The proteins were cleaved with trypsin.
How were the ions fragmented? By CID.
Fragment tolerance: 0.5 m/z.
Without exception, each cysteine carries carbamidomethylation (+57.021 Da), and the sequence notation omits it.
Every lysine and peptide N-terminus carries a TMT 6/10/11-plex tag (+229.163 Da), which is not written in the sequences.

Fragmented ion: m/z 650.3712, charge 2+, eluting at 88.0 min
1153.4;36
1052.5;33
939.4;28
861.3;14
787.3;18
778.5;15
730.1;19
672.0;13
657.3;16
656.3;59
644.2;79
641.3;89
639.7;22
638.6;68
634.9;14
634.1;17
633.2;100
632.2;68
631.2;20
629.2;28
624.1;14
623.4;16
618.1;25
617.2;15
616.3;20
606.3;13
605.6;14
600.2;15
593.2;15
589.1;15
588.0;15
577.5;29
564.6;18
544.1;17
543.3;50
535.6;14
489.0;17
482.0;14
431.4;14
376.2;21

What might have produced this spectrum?
ELALPGELTQ
Estimated confidence: firm

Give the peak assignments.
y6 at 644.2 | b3 at 543.3 | b4 at 656.3 | b7 at 939.4 | b8 at 1052.5 | parent-H2O++ at 641.3 | b3 iso1 at 544.1 | b4 iso1 at 657.3

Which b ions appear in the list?
b3, b4, b7 and b8.

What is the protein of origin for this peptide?
Vacuolar protein sorting-associated protein 26A (VPS26A, O75436), residues 94 to 103.

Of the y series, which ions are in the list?
y6.

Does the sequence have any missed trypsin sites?
No missed cleavages.